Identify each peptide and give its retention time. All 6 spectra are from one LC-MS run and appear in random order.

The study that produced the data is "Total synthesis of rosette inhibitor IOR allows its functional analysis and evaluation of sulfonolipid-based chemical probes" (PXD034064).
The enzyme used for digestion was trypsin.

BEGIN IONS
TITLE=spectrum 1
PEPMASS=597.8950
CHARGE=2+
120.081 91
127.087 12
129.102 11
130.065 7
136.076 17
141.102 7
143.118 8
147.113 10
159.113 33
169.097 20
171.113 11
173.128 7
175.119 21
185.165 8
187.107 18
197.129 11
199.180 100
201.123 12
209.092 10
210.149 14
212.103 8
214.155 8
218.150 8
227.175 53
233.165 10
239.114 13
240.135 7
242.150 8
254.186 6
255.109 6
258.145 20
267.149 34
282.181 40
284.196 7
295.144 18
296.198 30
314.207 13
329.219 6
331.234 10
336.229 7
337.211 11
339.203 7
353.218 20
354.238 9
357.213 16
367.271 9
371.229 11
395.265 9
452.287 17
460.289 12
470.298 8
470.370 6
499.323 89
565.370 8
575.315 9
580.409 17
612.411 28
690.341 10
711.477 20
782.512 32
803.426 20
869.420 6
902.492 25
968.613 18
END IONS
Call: LLSVAVLPAIAK
Assignment confidence: 0.99
Runners-up: none in contention
Interpreted peaks: {"y1-H2O": 129.102, "y1": 147.113, "a2": 199.180, "y2-NH3": 201.123, "y2": 218.150, "b2": 227.175, "internal-SVA-H2O": 240.135, "internal-SVA": 258.145, "internal-LPA": 282.181, "internal-AVL": 284.196, "b3-H2O": 296.198, "b3": 314.207, "y3": 331.234, "internal-PAIA": 353.218, "internal-SVAV": 357.213, "internal-LSVA": 371.229, "b4-H2O": 395.265, "y5": 499.323, "b6-H2O": 565.370, "y6": 612.411, "y7": 711.477, "y8": 782.512, "y10": 968.613}
Probable co-eluting peptide: FFVLDDTALR [z=2] - y1 175.119, b2 295.144, y4 460.289, y5 575.315, y6 690.341, y7 803.426, y8 902.492
tR = 74.6 min

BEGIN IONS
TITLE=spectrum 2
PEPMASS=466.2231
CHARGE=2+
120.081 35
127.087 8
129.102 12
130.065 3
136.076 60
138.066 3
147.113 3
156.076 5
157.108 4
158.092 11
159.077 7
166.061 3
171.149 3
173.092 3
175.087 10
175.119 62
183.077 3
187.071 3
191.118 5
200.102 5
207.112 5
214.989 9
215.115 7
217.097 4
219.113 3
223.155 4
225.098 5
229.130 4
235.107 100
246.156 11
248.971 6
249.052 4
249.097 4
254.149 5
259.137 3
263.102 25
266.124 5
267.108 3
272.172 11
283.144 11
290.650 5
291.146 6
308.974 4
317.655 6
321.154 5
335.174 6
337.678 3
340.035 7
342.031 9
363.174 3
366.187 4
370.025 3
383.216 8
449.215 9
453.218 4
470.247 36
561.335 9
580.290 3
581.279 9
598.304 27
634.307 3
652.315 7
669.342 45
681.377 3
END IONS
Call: DFAQSHAR
Assignment confidence: 0.99
Runners-up: none in contention
Interpreted peaks: {"imm F": 120.081, "y1-H2O": 157.108, "y1-NH3": 158.092, "y1": 175.119, "internal-FA-CO": 191.118, "internal-AQ": 200.102, "internal-FA": 219.113, "internal-SH": 225.098, "y2-NH3": 229.130, "a2": 235.107, "y2": 246.156, "b2": 263.102, "y5-H2O^2": 290.650, "y5-NH3^2": 291.146, "y6^2": 335.174, "y3-NH3": 366.187, "y3": 383.216, "y4-NH3": 453.218, "y4": 470.247, "y5-H2O": 580.290, "y5-NH3": 581.279, "y5": 598.304, "y6-NH3": 652.315, "y6": 669.342}
tR = 17.0 min

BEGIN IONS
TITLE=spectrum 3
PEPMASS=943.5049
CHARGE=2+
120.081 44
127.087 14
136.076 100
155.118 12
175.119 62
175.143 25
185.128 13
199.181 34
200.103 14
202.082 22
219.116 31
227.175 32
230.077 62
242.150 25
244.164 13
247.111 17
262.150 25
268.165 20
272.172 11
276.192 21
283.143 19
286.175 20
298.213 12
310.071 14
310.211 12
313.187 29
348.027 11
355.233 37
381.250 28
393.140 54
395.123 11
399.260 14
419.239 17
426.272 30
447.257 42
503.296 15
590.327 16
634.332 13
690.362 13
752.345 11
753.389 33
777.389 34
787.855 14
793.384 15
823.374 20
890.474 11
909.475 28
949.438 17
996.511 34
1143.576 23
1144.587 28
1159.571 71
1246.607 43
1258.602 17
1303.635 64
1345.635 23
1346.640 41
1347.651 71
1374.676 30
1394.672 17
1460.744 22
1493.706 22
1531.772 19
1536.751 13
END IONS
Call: LLQALTSPLGEETNPFR
Assignment confidence: 0.99
Runners-up: none in contention
Interpreted peaks: {"imm F": 120.081, "y1": 175.119, "a2": 199.181, "b2": 227.175, "internal-PLG": 268.165, "internal-ALT": 286.175, "internal-LQA": 313.187, "b3": 355.233, "y3": 419.239, "b4": 426.272, "y5": 634.332, "y8": 949.438, "y10": 1159.571, "y11": 1246.607, "y12": 1347.651, "y13": 1460.744, "y14": 1531.772}
tR = 77.6 min

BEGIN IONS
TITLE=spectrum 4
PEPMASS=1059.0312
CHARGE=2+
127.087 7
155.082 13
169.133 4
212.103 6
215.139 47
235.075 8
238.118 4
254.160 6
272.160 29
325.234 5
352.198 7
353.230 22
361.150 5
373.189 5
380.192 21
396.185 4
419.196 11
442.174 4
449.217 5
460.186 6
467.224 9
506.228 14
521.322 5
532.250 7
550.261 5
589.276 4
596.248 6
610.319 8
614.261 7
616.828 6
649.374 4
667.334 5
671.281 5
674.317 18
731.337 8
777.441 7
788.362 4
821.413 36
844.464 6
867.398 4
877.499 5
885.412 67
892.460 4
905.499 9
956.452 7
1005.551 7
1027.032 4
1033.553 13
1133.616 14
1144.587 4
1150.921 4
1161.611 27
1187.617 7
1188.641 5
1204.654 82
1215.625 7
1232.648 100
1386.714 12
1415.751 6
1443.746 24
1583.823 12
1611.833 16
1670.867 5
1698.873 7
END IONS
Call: RPVPAGAQQQQAPGGPASM[Oxidation]GPV
Assignment confidence: 0.99
Runners-up: none in contention
Interpreted peaks: {"internal-PG-CO": 127.087, "internal-PG": 155.082, "internal-PGG": 212.103, "y2": 215.139, "internal-SM[Oxidation]": 235.075, "b2": 254.160, "y3": 272.160, "a3": 325.234, "b3": 353.230, "internal-PGGPA": 380.192, "y4": 419.196, "internal-PASM[Oxidation]G": 460.186, "internal-PGGPAS": 467.224, "y5": 506.228, "b5": 521.322, "y7-CH4SO": 610.319, "b12^2": 616.828, "b7": 649.374, "y7": 674.317, "y8": 731.337, "b8": 777.441, "y9": 788.362, "y10-CH4SO": 821.413, "y10-H2O": 867.398, "a9": 877.499, "y10": 885.412, "b9": 905.499, "y11": 956.452, "a10": 1005.551, "parent-CH4SO^2": 1027.032, "b10": 1033.553, "a11": 1133.616, "b11-NH3": 1144.587, "b11": 1161.611, "a12": 1204.654, "b12-NH3": 1215.625, "b12": 1232.648, "b14": 1386.714, "a15": 1415.751, "b15": 1443.746, "b17": 1611.833, "a18": 1670.867, "b18": 1698.873}
tR = 41.2 min

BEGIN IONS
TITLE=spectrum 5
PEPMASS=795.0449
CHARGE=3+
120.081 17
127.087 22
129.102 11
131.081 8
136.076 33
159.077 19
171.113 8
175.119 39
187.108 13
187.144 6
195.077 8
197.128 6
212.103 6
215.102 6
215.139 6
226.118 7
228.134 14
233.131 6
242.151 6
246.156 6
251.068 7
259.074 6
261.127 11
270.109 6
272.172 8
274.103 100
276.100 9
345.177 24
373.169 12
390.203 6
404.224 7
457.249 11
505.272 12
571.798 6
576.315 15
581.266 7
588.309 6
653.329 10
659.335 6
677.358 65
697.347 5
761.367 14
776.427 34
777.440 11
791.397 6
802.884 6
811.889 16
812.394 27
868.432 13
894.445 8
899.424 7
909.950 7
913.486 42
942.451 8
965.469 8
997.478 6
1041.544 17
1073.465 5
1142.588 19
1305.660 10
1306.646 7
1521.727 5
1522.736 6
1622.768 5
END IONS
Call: TGDVQM[Oxidation]LTSEYTQHVTATGTAR
Assignment confidence: 0.99
Runners-up: none in contention
Interpreted peaks: {"a2": 131.081, "imm Y": 136.076, "b2": 159.077, "y1": 175.119, "internal-DV-CO": 187.108, "internal-LT-CO": 187.144, "internal-LT-H2O": 197.128, "internal-DV": 215.102, "internal-LT": 215.139, "internal-VQ": 228.134, "internal-M[Oxidation]L-CO": 233.131, "y2": 246.156, "internal-M[Oxidation]L": 261.127, "b3": 274.103, "internal-QM[Oxidation]": 276.100, "a4": 345.177, "b4": 373.169, "y4": 404.224, "y9^2": 457.249, "y5": 505.272, "y11^2": 571.798, "y6": 576.315, "y12^2": 653.329, "y7": 677.358, "b7-CH4SO": 697.347, "y14^2": 761.367, "y8": 776.427, "y15-H2O^2": 802.884, "y15^2": 811.889, "y15^2 M+1": 812.394, "y16^2": 868.432, "y9": 913.486, "y18-NH3^2": 997.478, "y10": 1041.544, "y11": 1142.588, "y12": 1305.660, "y14": 1521.727, "y14 M+1": 1522.736, "y15": 1622.768}
tR = 53.7 min

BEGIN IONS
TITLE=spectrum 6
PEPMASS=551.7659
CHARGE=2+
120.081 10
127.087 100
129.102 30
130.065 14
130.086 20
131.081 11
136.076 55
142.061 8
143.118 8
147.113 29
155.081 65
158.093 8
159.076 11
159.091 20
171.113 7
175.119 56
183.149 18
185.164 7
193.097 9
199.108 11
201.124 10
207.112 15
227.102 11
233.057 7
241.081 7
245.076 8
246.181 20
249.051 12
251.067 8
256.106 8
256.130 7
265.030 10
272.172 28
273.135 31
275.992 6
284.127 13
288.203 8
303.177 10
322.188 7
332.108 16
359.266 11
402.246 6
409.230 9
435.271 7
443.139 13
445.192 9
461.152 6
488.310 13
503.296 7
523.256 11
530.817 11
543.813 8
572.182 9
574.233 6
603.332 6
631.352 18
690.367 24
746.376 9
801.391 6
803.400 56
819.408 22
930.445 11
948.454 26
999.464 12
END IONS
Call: GPEESDELVK
Assignment confidence: 0.99
Runners-up: none in contention
Interpreted peaks: {"a2": 127.087, "y1-H2O": 129.102, "y1-NH3": 130.086, "y1": 147.113, "b2": 155.081, "y2": 246.181, "a3": 256.130, "b3": 284.127, "internal-ESD": 332.108, "y3": 359.266, "internal-SDEL": 445.192, "internal-EESD": 461.152, "y4": 488.310, "y9^2": 523.256, "y5": 603.332, "y6": 690.367, "y7-H2O": 801.391, "y7": 819.408, "y8-H2O": 930.445, "y8": 948.454}
tR = 31.1 min